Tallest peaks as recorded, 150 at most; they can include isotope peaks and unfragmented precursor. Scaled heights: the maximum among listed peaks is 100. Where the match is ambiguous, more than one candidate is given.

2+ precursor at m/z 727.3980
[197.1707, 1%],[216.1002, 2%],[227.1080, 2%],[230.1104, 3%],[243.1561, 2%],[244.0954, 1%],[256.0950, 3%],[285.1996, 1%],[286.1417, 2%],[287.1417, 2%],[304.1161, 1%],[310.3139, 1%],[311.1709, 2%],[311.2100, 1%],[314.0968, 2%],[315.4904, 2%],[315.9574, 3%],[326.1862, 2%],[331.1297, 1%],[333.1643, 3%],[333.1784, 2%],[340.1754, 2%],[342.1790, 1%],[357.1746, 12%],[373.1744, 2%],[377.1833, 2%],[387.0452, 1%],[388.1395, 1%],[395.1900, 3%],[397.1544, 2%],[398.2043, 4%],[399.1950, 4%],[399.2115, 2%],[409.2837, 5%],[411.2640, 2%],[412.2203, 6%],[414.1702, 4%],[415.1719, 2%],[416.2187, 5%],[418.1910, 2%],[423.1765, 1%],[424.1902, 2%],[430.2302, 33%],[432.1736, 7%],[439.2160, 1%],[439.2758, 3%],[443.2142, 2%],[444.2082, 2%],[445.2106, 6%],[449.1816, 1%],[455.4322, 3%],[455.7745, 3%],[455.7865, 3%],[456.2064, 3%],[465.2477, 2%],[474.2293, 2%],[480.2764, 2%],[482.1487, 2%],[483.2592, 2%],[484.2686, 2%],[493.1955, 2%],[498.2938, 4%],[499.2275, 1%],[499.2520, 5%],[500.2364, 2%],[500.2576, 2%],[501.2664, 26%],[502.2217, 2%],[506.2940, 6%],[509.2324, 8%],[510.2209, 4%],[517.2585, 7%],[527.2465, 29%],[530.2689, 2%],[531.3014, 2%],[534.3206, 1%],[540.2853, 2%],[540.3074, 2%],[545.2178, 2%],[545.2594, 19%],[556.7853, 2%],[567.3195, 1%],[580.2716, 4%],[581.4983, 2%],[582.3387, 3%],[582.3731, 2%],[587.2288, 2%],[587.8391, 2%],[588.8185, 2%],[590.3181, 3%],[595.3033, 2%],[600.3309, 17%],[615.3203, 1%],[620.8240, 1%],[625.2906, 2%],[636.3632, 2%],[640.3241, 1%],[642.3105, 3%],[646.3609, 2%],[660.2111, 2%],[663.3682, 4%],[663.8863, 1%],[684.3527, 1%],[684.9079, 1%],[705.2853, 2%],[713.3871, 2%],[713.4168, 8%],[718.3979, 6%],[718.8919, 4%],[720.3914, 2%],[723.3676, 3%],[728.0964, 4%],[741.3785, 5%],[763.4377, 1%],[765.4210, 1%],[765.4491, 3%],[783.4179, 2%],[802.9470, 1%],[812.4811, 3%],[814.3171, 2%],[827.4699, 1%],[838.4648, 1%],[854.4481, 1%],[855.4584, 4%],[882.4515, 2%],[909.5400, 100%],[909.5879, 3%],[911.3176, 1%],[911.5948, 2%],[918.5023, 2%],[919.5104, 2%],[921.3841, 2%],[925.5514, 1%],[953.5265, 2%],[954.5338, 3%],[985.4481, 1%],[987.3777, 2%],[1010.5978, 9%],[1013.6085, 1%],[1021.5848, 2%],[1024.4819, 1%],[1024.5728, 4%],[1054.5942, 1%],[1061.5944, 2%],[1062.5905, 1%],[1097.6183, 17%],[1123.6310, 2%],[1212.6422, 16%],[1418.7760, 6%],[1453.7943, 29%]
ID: AGIDSTPVIVAPGEK
P(correct): 99%
Modifications: none; Elemental formula: C64H108N16O22; Mass error: -0.7 ppm; Explained intensity: 59%; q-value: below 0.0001; Protein: 3-dehydroquinate synthase (aroB, Q57AM9); Protein positions: 70-84; Measured neutral mass: 1452.781 Da; Order taken from the database: A1-G2, G13-K15
Interpreted peaks: 333.1784: y3, 430.2302: y4, 501.2664: y5, 600.3309: y6, 713.4168: y7, 812.4811: y8, 909.5400: y9, 1010.5978: y10, 1097.6183: y11, 1212.6422: y12, 663.3682: y13++, 357.1746: b4, 444.2082: b5, 545.2594: b6, 642.3105: b7, 741.3785: b8, 854.4481: b9, 953.5265: b10, 1024.5728: b11, 412.2203: y4-H2O, 483.2592: y5-H2O, 540.3074: y11-H2O++, 527.2465: b6-H2O, 723.3676: b8-H2O, 517.2585: a6, 713.3871: a8, 718.3979: p-H2O++, 1453.7943: p, 286.1417: internal GID, 304.1161: internal DST, 373.1744: internal GIDS, 409.2837: internal PVIV

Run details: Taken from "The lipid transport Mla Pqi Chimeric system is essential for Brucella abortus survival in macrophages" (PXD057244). Sample from Brucella abortus. Sample conditions: material: cell lysate; extract: Strep-tag affinity pull-down of MpcA (MagStrep XT beads). Cleavage enzyme: trypsin. Acquired on timsTOF Pro.